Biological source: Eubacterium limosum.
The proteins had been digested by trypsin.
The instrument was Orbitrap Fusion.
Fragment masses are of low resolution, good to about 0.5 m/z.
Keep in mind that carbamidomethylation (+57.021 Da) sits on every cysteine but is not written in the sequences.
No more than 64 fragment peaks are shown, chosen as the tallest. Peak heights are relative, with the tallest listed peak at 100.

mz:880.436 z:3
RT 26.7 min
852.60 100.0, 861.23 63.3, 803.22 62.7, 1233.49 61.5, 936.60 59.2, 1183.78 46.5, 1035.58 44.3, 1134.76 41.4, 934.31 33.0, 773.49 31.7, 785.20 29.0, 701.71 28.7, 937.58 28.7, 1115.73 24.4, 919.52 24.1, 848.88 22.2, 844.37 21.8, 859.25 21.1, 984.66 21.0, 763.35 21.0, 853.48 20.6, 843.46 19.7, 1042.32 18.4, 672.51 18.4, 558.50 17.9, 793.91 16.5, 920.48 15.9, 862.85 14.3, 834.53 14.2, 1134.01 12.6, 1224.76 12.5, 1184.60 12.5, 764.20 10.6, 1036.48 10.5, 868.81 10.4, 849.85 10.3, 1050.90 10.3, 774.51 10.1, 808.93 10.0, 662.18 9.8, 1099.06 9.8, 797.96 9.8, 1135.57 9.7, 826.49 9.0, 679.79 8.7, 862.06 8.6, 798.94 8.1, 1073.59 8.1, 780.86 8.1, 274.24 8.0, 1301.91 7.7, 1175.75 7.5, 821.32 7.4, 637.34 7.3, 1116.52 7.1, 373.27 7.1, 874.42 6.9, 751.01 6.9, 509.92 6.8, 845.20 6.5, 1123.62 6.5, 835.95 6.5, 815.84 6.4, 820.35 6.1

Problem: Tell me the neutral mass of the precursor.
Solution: Result 2638.286 Da; calc: (m/z − 1.00728) × 3.

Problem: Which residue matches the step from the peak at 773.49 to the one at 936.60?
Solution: That is a gap of 163.11, so it matches tyrosine (Y) (residue mass 163.06).

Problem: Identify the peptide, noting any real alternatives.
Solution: RLETACSTPVGEGM[Oxidation]VVYTNNAVVR [99%]

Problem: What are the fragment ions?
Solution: 274.24 is y2; 373.27 is y3; 672.51 is y6; 773.49 is y7; 936.60 is y8; 1035.58 is y9; 1134.76 is y10; 763.35 is y14++; 861.23 is y16++; 919.52 is b8; 1115.73 is b10; 1301.91 is b12; 679.79 is b13++; 803.22 is b15++; 852.60 is b16++; 934.31 is b17++; 984.66 is b18++; 1134.01 is b21++; 1183.78 is b22++; 1233.49 is b23++; 558.50 is y5 or b10++; 774.51 is y7 isotope; 920.48 is b8 isotope; 937.58 is y8 isotope; 1036.48 is y9 isotope; 1135.57 is y10 isotope

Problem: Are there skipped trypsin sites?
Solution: 1, namely after R1.

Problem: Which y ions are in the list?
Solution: y2, y3, y6, y7, y8, y9, y10, y14 and y16.

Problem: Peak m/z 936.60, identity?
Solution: The peak at m/z 936.60 is y8: the last 8 residues (YTNNAVVR), charge 1+.

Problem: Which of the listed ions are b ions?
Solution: b8, b10, b12, b13, b15, b16, b17, b18, b21, b22 and b23.